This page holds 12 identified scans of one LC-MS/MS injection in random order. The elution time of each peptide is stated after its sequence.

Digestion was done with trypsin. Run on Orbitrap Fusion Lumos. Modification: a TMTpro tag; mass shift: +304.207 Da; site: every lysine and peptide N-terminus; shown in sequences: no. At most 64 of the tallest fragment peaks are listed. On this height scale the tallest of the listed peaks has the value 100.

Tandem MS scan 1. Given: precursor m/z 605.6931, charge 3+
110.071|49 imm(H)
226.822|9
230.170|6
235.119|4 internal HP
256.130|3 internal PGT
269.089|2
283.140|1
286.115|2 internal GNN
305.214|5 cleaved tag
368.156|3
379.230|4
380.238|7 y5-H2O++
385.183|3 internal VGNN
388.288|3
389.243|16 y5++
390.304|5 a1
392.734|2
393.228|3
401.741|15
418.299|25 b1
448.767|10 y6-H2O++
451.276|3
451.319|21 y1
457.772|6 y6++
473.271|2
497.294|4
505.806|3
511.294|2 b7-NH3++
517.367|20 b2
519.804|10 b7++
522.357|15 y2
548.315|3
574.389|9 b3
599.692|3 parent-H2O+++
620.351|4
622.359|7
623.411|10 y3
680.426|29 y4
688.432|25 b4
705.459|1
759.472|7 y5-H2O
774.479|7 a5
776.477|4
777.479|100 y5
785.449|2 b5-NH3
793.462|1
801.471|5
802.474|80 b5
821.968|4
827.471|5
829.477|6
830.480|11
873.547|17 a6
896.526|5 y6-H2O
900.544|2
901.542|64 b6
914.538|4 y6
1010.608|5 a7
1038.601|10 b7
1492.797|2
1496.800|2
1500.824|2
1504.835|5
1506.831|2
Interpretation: IVGNNVHPGTAK - high, 99%
RT (min): 46.2

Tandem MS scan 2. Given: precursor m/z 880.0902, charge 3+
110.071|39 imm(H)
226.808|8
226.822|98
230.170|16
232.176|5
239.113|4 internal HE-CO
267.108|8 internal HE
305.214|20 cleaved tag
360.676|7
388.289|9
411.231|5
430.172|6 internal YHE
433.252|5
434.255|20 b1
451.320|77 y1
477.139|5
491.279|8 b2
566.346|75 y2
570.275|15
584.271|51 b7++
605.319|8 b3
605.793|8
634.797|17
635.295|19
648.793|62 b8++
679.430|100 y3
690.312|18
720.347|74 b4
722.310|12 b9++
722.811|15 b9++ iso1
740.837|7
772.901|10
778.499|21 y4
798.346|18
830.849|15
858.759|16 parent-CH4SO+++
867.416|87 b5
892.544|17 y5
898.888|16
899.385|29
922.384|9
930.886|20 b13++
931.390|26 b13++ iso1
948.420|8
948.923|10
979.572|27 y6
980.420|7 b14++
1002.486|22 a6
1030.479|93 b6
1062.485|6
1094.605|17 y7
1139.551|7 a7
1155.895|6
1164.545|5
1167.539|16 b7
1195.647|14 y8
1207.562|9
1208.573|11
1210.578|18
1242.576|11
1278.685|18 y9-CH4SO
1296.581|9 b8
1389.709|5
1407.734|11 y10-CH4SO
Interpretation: EGNDFYHEM[Oxidation]TDSNVIDK - high, 99%
RT (min): 55.4

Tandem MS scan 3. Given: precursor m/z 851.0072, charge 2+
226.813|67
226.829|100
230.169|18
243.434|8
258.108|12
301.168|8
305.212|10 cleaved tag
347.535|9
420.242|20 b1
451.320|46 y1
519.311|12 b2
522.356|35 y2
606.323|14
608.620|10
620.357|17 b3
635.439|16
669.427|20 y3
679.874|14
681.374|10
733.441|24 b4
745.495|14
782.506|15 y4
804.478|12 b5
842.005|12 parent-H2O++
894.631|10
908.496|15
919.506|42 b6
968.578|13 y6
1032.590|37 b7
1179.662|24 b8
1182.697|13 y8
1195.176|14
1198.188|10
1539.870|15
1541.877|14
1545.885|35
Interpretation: DVTIADLFAK - high, 99%
RT (min): 87.4

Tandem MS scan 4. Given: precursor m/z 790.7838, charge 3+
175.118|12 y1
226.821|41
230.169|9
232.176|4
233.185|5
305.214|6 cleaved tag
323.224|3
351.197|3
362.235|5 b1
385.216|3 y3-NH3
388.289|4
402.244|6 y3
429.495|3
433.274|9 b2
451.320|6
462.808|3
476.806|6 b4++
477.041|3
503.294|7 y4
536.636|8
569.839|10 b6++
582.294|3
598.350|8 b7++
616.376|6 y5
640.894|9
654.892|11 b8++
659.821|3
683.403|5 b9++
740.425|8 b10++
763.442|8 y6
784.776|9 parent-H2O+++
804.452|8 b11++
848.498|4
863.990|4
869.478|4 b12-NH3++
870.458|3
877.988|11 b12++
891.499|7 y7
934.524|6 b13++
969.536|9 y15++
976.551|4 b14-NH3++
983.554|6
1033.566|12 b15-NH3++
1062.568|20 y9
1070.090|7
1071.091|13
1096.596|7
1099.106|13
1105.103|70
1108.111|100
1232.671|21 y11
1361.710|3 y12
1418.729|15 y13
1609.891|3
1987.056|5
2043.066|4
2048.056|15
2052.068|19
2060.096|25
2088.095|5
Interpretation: GASKGEGLGNQFLTNIR - high, 99%
RT (min): 67.2

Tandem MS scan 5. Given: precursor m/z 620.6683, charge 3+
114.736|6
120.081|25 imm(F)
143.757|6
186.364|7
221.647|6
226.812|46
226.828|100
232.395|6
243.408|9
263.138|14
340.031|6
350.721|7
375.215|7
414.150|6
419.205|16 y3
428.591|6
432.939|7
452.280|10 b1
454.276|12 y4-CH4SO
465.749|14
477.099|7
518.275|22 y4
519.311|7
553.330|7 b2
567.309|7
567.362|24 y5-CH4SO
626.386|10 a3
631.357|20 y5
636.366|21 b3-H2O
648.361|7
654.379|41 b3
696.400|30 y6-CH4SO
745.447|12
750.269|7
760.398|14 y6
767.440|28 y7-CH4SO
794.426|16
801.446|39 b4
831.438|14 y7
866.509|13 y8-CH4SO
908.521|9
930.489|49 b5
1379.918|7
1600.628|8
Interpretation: FTTFEVAELVM[Oxidation]PR - high, 99%
RT (min): 87.2

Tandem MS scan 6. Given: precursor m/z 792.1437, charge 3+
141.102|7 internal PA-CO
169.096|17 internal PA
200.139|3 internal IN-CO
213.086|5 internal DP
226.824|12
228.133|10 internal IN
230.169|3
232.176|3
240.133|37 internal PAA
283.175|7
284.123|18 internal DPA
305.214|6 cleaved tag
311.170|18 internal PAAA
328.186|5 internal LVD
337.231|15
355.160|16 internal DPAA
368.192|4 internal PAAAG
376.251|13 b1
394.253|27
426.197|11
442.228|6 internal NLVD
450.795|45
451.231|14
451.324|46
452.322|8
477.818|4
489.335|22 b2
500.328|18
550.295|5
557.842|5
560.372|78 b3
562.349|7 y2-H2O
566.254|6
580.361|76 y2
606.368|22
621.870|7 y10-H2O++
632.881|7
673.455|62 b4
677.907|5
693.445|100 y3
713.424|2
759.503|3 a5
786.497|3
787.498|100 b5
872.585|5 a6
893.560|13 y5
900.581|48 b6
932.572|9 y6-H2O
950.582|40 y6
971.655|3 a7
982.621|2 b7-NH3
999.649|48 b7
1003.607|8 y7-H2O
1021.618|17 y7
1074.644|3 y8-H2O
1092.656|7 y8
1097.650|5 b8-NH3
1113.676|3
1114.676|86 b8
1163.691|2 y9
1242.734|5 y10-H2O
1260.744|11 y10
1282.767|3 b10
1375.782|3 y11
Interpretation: ALAINLVDPAAAGTVIEK - high, 99%
RT (min): 86.7

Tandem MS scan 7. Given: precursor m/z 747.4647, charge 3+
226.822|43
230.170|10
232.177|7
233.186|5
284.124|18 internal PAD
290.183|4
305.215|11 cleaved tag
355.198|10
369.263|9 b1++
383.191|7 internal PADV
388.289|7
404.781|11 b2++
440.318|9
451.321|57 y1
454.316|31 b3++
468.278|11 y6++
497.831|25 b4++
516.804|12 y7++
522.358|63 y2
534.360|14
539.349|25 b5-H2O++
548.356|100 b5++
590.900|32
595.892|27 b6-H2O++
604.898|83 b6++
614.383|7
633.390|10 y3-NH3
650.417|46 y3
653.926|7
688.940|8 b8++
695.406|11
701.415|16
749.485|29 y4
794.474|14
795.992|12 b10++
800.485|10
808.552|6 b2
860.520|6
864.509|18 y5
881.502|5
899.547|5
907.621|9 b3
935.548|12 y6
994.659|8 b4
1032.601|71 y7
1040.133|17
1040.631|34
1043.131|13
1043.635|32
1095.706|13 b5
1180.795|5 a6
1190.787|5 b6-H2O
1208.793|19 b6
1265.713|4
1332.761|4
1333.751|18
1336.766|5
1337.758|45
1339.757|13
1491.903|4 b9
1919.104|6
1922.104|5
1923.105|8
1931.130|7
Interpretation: KAVSTLPADVQAK - high, 99%
Likely co-fragmented peptide: YQVVSYK/2 at m/z 747.94, with y2 614.383, b3 695.406, y3 701.415, b4 794.474, y4 800.485, b5 881.502, y5 899.547
RT (min): 57.7

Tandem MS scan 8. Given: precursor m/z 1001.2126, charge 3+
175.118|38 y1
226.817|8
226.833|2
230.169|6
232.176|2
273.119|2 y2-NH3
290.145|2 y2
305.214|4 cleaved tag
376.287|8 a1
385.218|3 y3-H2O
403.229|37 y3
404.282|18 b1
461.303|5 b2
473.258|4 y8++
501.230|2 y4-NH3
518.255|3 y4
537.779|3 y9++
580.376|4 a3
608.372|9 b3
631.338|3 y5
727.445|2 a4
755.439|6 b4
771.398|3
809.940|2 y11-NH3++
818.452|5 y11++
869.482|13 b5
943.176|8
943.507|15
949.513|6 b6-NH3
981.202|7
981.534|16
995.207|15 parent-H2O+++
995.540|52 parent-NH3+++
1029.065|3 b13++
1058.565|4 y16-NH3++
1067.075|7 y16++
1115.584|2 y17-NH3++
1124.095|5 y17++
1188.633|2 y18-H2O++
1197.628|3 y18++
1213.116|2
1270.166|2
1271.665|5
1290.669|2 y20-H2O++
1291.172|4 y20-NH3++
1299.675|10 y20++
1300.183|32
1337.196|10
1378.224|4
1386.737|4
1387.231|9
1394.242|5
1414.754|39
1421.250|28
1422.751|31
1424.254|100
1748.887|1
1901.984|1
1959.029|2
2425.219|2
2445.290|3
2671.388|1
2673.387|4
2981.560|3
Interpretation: VGFFNPIASEKEEGTRLDLDR - high, 99%
RT (min): 78.4

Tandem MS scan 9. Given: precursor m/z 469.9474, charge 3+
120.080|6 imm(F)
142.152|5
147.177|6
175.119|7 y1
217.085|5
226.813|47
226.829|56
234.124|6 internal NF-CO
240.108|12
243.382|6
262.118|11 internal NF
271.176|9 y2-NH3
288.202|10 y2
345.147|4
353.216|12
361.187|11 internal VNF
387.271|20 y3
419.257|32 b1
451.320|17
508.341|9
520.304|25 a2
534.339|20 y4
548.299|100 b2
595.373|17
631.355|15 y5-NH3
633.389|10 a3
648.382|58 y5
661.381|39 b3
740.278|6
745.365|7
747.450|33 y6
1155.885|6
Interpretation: NEIVNFVLR - high, 99%
RT (min): 82.4

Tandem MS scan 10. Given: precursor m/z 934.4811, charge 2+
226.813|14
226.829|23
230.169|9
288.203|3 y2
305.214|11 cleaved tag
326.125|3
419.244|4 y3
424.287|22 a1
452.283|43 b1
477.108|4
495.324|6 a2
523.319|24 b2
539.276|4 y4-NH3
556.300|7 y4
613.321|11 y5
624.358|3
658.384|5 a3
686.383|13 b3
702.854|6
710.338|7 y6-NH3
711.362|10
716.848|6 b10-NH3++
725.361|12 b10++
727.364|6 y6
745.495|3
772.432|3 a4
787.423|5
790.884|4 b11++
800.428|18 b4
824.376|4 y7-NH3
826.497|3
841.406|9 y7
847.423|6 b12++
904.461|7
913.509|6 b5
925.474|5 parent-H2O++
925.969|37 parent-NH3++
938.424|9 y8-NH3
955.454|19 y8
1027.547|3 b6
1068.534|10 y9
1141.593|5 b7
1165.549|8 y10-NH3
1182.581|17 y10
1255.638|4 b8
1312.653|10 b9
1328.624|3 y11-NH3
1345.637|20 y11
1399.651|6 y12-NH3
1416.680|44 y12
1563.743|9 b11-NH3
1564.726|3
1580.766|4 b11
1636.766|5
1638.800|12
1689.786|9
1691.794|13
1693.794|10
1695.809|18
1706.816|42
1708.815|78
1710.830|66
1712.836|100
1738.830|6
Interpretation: FAYNINNNGHMLR - high, 99%
RT (min): 59.4

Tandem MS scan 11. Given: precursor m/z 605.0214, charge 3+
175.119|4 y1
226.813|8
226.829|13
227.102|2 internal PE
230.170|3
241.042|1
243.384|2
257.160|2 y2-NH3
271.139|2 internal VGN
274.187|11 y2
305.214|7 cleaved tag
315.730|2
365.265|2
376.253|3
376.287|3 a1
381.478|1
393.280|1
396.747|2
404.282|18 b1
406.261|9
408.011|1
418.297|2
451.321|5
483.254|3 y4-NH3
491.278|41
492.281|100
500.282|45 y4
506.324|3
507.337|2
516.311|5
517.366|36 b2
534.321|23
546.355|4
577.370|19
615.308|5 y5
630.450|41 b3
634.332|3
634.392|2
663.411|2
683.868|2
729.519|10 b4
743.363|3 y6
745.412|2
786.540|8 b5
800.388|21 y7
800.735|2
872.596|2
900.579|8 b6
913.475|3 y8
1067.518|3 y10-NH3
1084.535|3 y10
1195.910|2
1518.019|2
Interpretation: VILVGNLGQDPEVR - high, 99%
RT (min): 76.0

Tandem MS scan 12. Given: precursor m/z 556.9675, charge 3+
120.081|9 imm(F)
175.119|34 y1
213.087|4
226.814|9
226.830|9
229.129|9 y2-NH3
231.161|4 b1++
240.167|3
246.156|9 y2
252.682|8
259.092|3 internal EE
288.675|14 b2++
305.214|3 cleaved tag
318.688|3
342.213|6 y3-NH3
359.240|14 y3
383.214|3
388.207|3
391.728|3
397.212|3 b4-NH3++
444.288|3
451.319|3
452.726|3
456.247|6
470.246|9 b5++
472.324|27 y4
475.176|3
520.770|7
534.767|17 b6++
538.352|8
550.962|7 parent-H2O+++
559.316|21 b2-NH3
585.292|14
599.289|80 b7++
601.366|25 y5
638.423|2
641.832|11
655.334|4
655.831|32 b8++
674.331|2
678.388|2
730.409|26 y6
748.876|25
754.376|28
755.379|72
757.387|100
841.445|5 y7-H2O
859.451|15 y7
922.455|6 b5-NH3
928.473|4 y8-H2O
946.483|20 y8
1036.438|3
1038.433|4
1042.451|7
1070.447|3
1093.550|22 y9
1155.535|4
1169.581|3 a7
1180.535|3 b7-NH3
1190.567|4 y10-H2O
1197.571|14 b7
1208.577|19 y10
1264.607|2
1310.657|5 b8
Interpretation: RDFSEEEIIAR - high, 99%
RT (min): 52.5